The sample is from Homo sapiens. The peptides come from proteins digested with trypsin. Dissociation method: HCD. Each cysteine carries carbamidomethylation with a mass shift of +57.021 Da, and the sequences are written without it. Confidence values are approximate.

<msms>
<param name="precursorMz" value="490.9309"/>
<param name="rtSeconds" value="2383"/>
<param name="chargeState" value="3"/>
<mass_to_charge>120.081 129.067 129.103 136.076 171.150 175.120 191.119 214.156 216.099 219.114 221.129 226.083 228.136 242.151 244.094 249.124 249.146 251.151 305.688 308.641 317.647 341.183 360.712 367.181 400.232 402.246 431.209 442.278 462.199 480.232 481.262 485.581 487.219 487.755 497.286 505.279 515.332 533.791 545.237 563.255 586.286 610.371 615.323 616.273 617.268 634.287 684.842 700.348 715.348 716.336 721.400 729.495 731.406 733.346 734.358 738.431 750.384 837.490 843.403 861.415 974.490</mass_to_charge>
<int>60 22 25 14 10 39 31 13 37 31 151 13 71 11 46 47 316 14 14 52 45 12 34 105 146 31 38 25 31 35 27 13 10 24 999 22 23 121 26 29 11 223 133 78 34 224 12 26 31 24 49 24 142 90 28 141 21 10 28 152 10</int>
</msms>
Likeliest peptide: FADQTAVQLPPQR
Estimated probability: 0.99
Mods: none; Error: +5.6 ppm; Matched intensity: 66%; Protein match: Glutathione S-transferase C-terminal domain-containing protein (GSTCD, Q8NEC7); Species: Homo sapiens; Observed mass: 1469.771 Da; Residues whose order the peaks leave open: F1-A2, D3-Q4, P11-Q12
Fragment ions: y4 497.286, y4^2 249.146, b6 634.287, y5 610.371, b8 861.415, y3 400.232, y6 738.431, b6-18 616.273, internal VQ 228.136, Imm-F 120.081, y6-17 721.400, internal DQ 244.094, y1 175.120, internal DQ-28 216.099, a2 191.119, b2 219.114, b7-18 715.348, b4 462.199, b5 563.255, b8-18 843.403, b5-18 545.237, b7-17 716.336, y5^2 305.688, internal QL-28 214.156, internal QL 242.151, b9 974.490